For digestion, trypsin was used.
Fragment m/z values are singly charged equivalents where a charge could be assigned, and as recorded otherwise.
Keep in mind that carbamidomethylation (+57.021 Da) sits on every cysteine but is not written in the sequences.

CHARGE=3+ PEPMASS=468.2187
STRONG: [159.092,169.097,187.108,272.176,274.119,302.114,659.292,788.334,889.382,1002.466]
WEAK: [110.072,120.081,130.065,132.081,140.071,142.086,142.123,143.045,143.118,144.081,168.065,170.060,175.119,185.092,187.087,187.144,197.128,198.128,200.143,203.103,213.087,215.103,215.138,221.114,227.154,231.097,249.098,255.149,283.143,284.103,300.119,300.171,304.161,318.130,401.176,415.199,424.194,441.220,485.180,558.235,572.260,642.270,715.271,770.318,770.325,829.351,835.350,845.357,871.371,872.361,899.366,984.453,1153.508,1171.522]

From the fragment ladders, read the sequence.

The uncharged mass of the precursor at m/z 468.2187 (3+) is 1401.634 Da.

The y ions, taken from the C-terminus, build up from water plus a proton (19.018):
y1 175.119: +156.101 = R
y2 304.161: +129.042 = E
y3 441.220: +137.059 = H
y4 572.260: +131.040 = M
y5 659.292: +87.032 = S
y6 788.334: +129.042 = E
y7 889.382: +101.048 = T
y8 1002.466: +113.084 = L/I
What is left from the last y ion to MH+: 400.18 = unidentified residues

Sequence with mass gaps: [400.18]LTESMHER. L is written for L/I.

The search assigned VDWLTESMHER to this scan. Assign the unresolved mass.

The gap of 400.18 is VDW, calculated 400.175.
Peptide mass: 1401.635 Da (calculated).

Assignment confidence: 99%
Fragment assignments: y_7+ = 889.382, imm. W = 159.092, y_5+ = 659.292, internal DW-CO = 274.119, y_6+ = 788.334, internal DW = 302.114, y_8+ = 1002.466, internal WL-CO = 272.176, a_2+ = 187.108, y_1+ = 175.119, b_2+ = 215.103, y_3+ = 441.220, y_4+ = 572.260, internal TE-CO = 203.103, y_2+ = 304.161, y_6-H2O+ = 770.325, y_9-NH3+ = 1171.522, y_7-H2O+ = 871.371, y_8-H2O+ = 984.453, internal LT-CO = 187.144, imm. H = 110.072, internal TE = 231.097, internal LT = 215.138, y_7-NH3+ = 872.361, y_3-NH3+ = 424.194, y_3++ = 221.114, internal WL = 300.171, internal LT-H2O = 197.128, y_5-NH3+ = 642.270, internal TES = 318.130, internal TE-H2O = 213.087, internal DWL = 415.199, internal ESMH = 485.180, internal TES-H2O = 300.119